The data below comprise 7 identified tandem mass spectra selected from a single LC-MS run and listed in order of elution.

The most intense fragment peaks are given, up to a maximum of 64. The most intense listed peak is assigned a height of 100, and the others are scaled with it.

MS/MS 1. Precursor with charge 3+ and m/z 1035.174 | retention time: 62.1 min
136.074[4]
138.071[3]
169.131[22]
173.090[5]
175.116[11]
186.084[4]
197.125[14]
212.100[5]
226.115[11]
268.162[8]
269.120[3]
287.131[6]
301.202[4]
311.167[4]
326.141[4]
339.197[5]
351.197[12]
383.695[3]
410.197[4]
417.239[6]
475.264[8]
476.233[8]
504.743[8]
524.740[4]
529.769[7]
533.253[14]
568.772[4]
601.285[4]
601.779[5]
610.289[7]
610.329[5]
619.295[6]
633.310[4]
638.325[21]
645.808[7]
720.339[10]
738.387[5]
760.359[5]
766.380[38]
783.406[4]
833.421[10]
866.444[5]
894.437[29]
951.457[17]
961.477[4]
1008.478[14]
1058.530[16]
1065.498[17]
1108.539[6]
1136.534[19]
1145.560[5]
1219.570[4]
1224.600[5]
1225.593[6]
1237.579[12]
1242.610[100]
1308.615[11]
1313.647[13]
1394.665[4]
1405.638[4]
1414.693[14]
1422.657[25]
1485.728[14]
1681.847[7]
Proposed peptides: {"(+229.16)-ASSYQQGGGATANPVATAPSPQLSSEIER": "99%"}
Molecular formula: C128[13C]4H212N37[15N]O48
Theoretical neutral mass: 3102.5421 Da
Backbone bonds with an ion: 24 of 28
Species: Mus musculus
Neutral mass: 3102.500 Da
Marked peaks:
136.074[4] imm. Y
138.071[3] ?
169.131[22] int. PV-CO
173.090[5] int. AT
175.116[11] y1
186.084[4] int. QG
197.125[14] int. PV
212.100[5] int. NP
226.115[11] int. PQ
268.162[8] int. PVA
269.120[3] ?
287.131[6] y2-NH3
301.202[4] b1
311.167[4] int. NPV
326.141[4] ?
339.197[5] int. PQL
351.197[12] ?
383.695[3] ?
410.197[4] int. PSPQ
417.239[6] y3
475.264[8] b3
476.233[8] ?
504.743[8] ?
524.740[4] ?
529.769[7] y9(2+)
533.253[14] ?
568.772[4] ?
601.285[4] ?
601.779[5] ?
610.289[7] ?
610.329[5] a4
619.295[6] ?
633.310[4] y5
638.325[21] b4
645.808[7] ?
720.339[10] y6
738.387[5] a5
760.359[5] ?
766.380[38] b5
783.406[4] ?
833.421[10] y7
866.444[5] a6
894.437[29] b6
951.457[17] b7
961.477[4] y8
1008.478[14] b8
1058.530[16] y9
1065.498[17] b9
1108.539[6] a10
1136.534[19] b10
1145.560[5] y10
1219.570[4] b11-H2O
1224.600[5] y11-H2O
1225.593[6] y11-NH3
1237.579[12] b11
1242.610[100] y11
1308.615[11] b12
1313.647[13] y12
1394.665[4] a13
1405.638[4] b13-NH3
1414.693[14] y13
1422.657[25] b13
1485.728[14] y14
1681.847[7] y16

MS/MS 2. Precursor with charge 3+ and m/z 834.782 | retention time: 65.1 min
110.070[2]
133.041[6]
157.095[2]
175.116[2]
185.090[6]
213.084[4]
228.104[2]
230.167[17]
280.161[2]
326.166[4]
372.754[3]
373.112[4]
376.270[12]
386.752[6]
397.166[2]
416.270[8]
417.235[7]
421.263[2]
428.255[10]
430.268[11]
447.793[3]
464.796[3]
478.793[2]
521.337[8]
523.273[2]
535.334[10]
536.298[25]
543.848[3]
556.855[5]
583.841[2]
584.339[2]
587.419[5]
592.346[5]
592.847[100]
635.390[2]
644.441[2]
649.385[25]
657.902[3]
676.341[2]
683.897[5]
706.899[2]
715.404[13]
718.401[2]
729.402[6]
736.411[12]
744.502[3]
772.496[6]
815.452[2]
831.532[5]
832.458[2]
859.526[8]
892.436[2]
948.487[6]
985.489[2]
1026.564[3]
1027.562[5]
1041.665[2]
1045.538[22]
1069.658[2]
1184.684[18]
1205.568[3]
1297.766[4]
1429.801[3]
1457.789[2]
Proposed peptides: {"(+229.16)-K(+229.16)GQSPLDLC(+57.02)PDPSLC(+57.02)K(+229.16)": "99%"}
Molecular formula: C100[13C]12H187N24[15N]3O32S2
Theoretical neutral mass: 2501.3591 Da
Backbone bonds with an ion: 15 of 15
Species: Mus musculus
Neutral mass: 2501.324 Da
Marked peaks:
110.070[2] ?
133.041[6] imm. C(cam)
157.095[2] int. SP-CO
175.116[2] ?
185.090[6] int. SP
213.084[4] int. PD
228.104[2] ?
230.167[17] cleaved tag
280.161[2] ?
326.166[4] int. PLD
372.754[3] ?
373.112[4] int. C(+57.02)PD
376.270[12] y1
386.752[6] b3(2+)
397.166[2] int. PDPS
416.270[8] ?
417.235[7] y5(2+)
421.263[2] b4-H2O(2+)
428.255[10] ?
430.268[11] b4(2+)
447.793[3] ?
464.796[3] ?
478.793[2] b5(2+)
521.337[8] ?
523.273[2] y7(2+)
535.334[10] b6(2+)
536.298[25] y2
543.848[3] ?
556.855[5] ?
583.841[2] b7-H2O(2+)
584.339[2] b7-NH3(2+)
587.419[5] b1
592.346[5] ?
592.847[100] b7(2+)
635.390[2] ?
644.441[2] b2
649.385[25] y3
657.902[3] ?
676.341[2] ?
683.897[5] ?
706.899[2] ?
715.404[13] ?
718.401[2] y4-H2O
729.402[6] b9(2+)
736.411[12] y4
744.502[3] a3
772.496[6] b3
815.452[2] y5-H2O
831.532[5] a4
832.458[2] ?
859.526[8] b4
892.436[2] ?
948.487[6] y6
985.489[2] ?
1026.564[3] ?
1027.562[5] ?
1041.665[2] a6
1045.538[22] y7
1069.658[2] b6
1184.684[18] b7
1205.568[3] y8
1297.766[4] b8
1429.801[3] a9
1457.789[2] b9

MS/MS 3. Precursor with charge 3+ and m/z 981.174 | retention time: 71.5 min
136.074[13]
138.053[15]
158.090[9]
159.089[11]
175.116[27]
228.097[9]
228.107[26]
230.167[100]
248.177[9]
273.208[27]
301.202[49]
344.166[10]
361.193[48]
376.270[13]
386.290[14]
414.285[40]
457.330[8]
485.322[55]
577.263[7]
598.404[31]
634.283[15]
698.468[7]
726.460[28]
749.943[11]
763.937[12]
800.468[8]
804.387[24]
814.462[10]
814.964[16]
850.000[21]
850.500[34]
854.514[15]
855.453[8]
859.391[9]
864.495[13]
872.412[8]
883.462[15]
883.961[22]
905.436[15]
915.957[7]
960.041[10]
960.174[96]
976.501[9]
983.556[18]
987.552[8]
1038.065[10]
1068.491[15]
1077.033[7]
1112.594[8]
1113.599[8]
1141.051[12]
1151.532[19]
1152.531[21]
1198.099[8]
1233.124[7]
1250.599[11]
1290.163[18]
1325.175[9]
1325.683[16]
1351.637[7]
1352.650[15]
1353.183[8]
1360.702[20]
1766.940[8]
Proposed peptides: {"(+229.16)-ALALQQEEGK(+229.16)TVM(+15.99)YTAVGSEWR": "99%"}
Molecular formula: C124[13C]8H211N31[15N]2O40S
Theoretical neutral mass: 2940.5421 Da
Backbone bonds with an ion: 17 of 21
Species: Mus musculus
Neutral mass: 2940.500 Da
Marked peaks:
136.074[13] imm. Y
138.053[15] ?
158.090[9] y1-NH3
159.089[11] imm. W
175.116[27] y1
228.097[9] ?
228.107[26] ?
230.167[100] cleaved tag
248.177[9] ?
273.208[27] a1
301.202[49] b1
344.166[10] y2-NH3
361.193[48] y2
376.270[13] ?
386.290[14] a2
414.285[40] b2
457.330[8] a3
485.322[55] b3
577.263[7] y4
598.404[31] b4
634.283[15] y5
698.468[7] a5
726.460[28] b5
749.943[11] ?
763.937[12] b10(2+)
800.468[8] ?
804.387[24] y7
814.462[10] b11(2+)
814.964[16] b11(2+) M+1
850.000[21] ?
850.500[34] ?
854.514[15] b6
855.453[8] ?
859.391[9] ?
864.495[13] ?
872.412[8] ?
883.462[15] ?
883.961[22] ?
905.436[15] y8
915.957[7] ?
960.041[10] ?
960.174[96] ?
976.501[9] ?
983.556[18] b7
987.552[8] ?
1038.065[10] ?
1068.491[15] y9
1077.033[7] ?
1112.594[8] b8
1113.599[8] b8 M+1
1141.051[12] ?
1151.532[19] y10-CH4SO
1152.531[21] y10-CH4SO M+1
1198.099[8] ?
1233.124[7] ?
1250.599[11] y11-CH4SO
1290.163[18] ?
1325.175[9] ?
1325.683[16] ?
1351.637[7] y12-CH4SO
1352.650[15] ?
1353.183[8] ?
1360.702[20] ?
1766.940[8] ?

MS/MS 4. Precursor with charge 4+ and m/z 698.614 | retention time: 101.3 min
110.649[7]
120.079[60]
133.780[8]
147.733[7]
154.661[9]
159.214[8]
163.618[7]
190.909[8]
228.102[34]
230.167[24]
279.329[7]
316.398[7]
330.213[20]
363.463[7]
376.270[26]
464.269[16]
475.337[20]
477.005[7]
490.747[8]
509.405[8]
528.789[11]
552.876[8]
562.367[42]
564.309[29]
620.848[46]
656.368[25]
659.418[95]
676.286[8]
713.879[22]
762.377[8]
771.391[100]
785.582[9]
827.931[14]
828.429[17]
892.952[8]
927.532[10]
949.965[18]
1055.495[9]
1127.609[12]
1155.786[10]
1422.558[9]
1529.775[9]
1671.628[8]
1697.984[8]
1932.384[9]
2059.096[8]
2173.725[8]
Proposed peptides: {"(+229.16)-VVREVDEALADDLEDSFPSVK(+229.16)": "99%"}
Molecular formula: C117[13C]8H201N27[15N]2O42
Theoretical neutral mass: 2790.4693 Da
Backbone bonds with an ion: 13 of 20
Species: Mus musculus
Neutral mass: 2790.427 Da
Marked peaks:
110.649[7] ?
120.079[60] imm. F
133.780[8] ?
147.733[7] ?
154.661[9] ?
159.214[8] ?
163.618[7] ?
190.909[8] ?
228.102[34] ?
230.167[24] cleaved tag
279.329[7] ?
316.398[7] ?
330.213[20] y4(2+)
363.463[7] ?
376.270[26] y1
464.269[16] b6(2+)
475.337[20] y2
477.005[7] ?
490.747[8] ?
509.405[8] ?
528.789[11] b7(2+)
552.876[8] ?
562.367[42] y3
564.309[29] b8(2+)
620.848[46] b9(2+)
656.368[25] b10(2+)
659.418[95] y4
676.286[8] ?
713.879[22] b11(2+)
762.377[8] ?
771.391[100] b12(2+)
785.582[9] ?
827.931[14] b13(2+)
828.429[17] b13(2+) M+1
892.952[8] ?
927.532[10] b6
949.965[18] b15(2+)
1055.495[9] ?
1127.609[12] b8
1155.786[10] ?
1422.558[9] ?
1529.775[9] ?
1671.628[8] ?
1697.984[8] ?
1932.384[9] ?
2059.096[8] ?
2173.725[8] ?

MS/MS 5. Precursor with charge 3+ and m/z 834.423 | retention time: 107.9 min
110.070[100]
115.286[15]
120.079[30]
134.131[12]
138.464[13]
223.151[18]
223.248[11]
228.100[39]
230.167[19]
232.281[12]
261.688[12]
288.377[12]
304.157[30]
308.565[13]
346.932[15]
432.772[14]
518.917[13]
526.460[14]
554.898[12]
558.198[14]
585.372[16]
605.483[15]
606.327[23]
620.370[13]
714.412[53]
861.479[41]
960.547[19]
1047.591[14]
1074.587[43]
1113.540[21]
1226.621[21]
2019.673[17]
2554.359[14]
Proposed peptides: {"(+229.16)-LLEEFVNHIQELQIM(+15.99)DER": "90%"}
Molecular formula: C107[13C]4H178N27[15N]O35S
Theoretical neutral mass: 2500.2835 Da
Backbone bonds with an ion: 7 of 17
Species: Mus musculus
Neutral mass: 2500.247 Da
Marked peaks:
110.070[100] imm. H
115.286[15] ?
120.079[30] imm. F
134.131[12] ?
138.464[13] ?
223.151[18] ?
223.248[11] ?
228.100[39] ?
230.167[19] cleaved tag
232.281[12] ?
261.688[12] ?
288.377[12] ?
304.157[30] y2
308.565[13] ?
346.932[15] ?
432.772[14] ?
518.917[13] ?
526.460[14] ?
554.898[12] ?
558.198[14] ?
585.372[16] b3
605.483[15] ?
606.327[23] b8(2+)
620.370[13] ?
714.412[53] b4
861.479[41] b5
960.547[19] b6
1047.591[14] ?
1074.587[43] b7
1113.540[21] y9-CH4SO
1226.621[21] y10-CH4SO
2019.673[17] ?
2554.359[14] ?

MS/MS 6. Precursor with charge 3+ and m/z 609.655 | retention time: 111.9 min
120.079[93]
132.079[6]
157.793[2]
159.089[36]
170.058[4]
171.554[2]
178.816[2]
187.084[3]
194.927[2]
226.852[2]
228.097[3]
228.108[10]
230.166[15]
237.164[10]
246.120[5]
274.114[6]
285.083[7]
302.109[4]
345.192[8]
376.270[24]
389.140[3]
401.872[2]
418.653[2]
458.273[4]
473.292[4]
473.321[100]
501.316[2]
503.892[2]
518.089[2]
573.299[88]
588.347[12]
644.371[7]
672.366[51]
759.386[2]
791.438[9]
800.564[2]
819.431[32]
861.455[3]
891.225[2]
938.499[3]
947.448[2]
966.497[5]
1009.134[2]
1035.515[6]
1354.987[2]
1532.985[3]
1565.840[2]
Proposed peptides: {"(+229.16)-DLDVFFSWDPK(+229.16)": "99%"}
Molecular formula: C82[13C]8H129N15[15N]2O23
Theoretical neutral mass: 1825.9656 Da
Backbone bonds with an ion: 9 of 10
Species: Mus musculus
Neutral mass: 1825.943 Da
Marked peaks:
120.079[93] imm. F
132.079[6] ?
157.793[2] ?
159.089[36] imm. W
170.058[4] ?
171.554[2] ?
178.816[2] ?
187.084[3] ?
194.927[2] ?
226.852[2] ?
228.097[3] ?
228.108[10] ?
230.166[15] cleaved tag
237.164[10] y2(2+)
246.120[5] int. SW-CO
274.114[6] int. SW
285.083[7] ?
302.109[4] int. WD
345.192[8] b1
376.270[24] y1
389.140[3] int. SWD
401.872[2] ?
418.653[2] ?
458.273[4] b2
473.292[4] ?
473.321[100] y2
501.316[2] ?
503.892[2] ?
518.089[2] ?
573.299[88] b3
588.347[12] y3
644.371[7] a4
672.366[51] b4
759.386[2] ?
791.438[9] a5
800.564[2] ?
819.431[32] b5
861.455[3] y5
891.225[2] ?
938.499[3] a6
947.448[2] ?
966.497[5] b6
1009.134[2] ?
1035.515[6] b7-H2O
1354.987[2] ?
1532.985[3] ?
1565.840[2] ?

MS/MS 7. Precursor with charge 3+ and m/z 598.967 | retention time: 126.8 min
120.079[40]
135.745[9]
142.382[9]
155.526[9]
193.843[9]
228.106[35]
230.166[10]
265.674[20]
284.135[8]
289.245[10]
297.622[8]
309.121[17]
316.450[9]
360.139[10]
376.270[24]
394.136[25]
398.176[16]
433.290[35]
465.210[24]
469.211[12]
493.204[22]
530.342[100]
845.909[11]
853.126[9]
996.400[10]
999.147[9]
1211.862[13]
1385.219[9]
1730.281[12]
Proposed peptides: {"(+42.01)-M(+15.99)DSASQRRFQPGK(+229.16)": "90%"}
Molecular formula: C72[13C]4H124N23[15N]O24S
Theoretical neutral mass: 1793.9046 Da
Backbone bonds with an ion: 3 of 12
Species: Mus musculus
Neutral mass: 1793.879 Da
Marked peaks:
120.079[40] imm. F
135.745[9] ?
142.382[9] ?
155.526[9] ?
193.843[9] ?
228.106[35] ?
230.166[10] ?
265.674[20] y3(2+)
284.135[8] ?
289.245[10] ?
297.622[8] ?
309.121[17] ?
316.450[9] ?
360.139[10] ?
376.270[24] y1
394.136[25] ?
398.176[16] ?
433.290[35] y2
465.210[24] ?
469.211[12] ?
493.204[22] ?
530.342[100] y3
845.909[11] ?
853.126[9] ?
996.400[10] ?
999.147[9] ?
1211.862[13] ?
1385.219[9] ?
1730.281[12] ?

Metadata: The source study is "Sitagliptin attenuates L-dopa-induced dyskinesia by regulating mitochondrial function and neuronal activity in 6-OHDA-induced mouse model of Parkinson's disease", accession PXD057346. The biological material was derived from Mus musculus. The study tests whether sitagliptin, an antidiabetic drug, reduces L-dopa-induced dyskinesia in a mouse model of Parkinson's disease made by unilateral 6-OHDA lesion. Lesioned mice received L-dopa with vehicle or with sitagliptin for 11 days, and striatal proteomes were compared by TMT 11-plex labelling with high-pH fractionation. The sample: run type: fraction series; material: striatum; mixed conditions: vehicle + L-dopa and sitagliptin + L-dopa; fraction: fraction 09. Proteolysis was carried out with trypsin. Measured on Orbitrap Exploris 240 (HCD).